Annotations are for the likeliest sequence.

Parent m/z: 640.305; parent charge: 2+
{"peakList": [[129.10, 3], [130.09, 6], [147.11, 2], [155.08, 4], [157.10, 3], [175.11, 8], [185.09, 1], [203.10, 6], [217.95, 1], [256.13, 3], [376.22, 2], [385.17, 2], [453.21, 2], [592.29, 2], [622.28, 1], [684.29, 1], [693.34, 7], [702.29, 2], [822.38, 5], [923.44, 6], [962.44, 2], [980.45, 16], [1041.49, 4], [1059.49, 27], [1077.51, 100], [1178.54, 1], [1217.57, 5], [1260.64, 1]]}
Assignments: 147.11 y1 +K | 376.22 y3 +TQ | 592.29 y5 +SE | 693.34 y6 +T | 822.38 y7 +E | 923.44 y8 +T | 980.45 y9 +G | 1077.51 y10 +P | 1178.54 y11 +T | 203.10 b2 +TT | 129.10 y1-H2O | 130.09 y1-NH3 | 453.21 y8-H2O^2 | 962.44 y9-H2O | 1059.49 y10-H2O | 185.09 b2-H2O | 175.11 a2 | 155.08 internal PG | 256.13 internal TPG | 385.17 internal PGTE
Likeliest peptide: TTPGTETSETQK [99%]
PTMs: none
Formula: C51H86N14O24
Calculated mass: 1278.5939 Da
Share of listed intensity explained: 92%
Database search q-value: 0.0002
Protein: Ankyrin-2 (ANK2, Q01484)
Location: 3775-3786
Measured neutral mass: 1278.595 Da

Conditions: Sample: Homo sapiens. Conditions of this sample: extract: MHC class I immunoprecipitated peptides. Digestion protocol: none (no protease). Acquisition instrument: orbitrap.